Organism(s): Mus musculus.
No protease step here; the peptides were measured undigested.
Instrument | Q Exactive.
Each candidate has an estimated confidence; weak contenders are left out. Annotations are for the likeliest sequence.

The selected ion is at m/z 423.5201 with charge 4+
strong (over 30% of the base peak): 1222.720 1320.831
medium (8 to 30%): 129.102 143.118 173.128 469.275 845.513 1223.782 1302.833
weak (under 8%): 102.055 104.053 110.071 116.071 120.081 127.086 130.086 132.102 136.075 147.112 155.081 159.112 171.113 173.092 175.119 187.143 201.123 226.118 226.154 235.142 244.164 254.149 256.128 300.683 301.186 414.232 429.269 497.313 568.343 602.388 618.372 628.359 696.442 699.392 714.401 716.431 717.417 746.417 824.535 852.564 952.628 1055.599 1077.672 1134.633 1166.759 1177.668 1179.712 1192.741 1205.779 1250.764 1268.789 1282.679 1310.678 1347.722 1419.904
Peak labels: 147.11 = y1 +K, 244.16 = y2 +P, 301.19 = y3 +G, 469.28 = y5 +PA, 235.14 = y5^2, 568.34 = y6 +V, 696.44 = y7 +K, 824.54 = y8 +K, 952.63 = y9 +K, 1166.76 = y11 +TL, 1223.78 = y12 +G, 1320.83 = y13 +P, 1419.90 = y14 +V, 171.11 = b2 +VA, 129.10 = y1-H2O, 130.09 = y1-NH3, 226.15 = y2-H2O, 254.15 = b3-H2O, 143.12 = a2, 127.09 = PG-CO internal, 155.08 = PG internal, 173.09 = AT internal, 173.13 = TV-CO internal, 201.12 = TV internal, 226.12 = PAG internal, 256.13 = PGT internal
Candidates, best first:
* VATVPGTLKKKVPAGPK	99%
Formula: C78H139N21O20
Calculated mass: 1690.0505 Da
Intensity explained: 58%
From protein: Large ribosomal subunit protein uL30 (Rpl7, P14148)
Residues: 11-27
Species: Mus musculus
Order taken from the database: V1-A2, T7-L8, P13-A14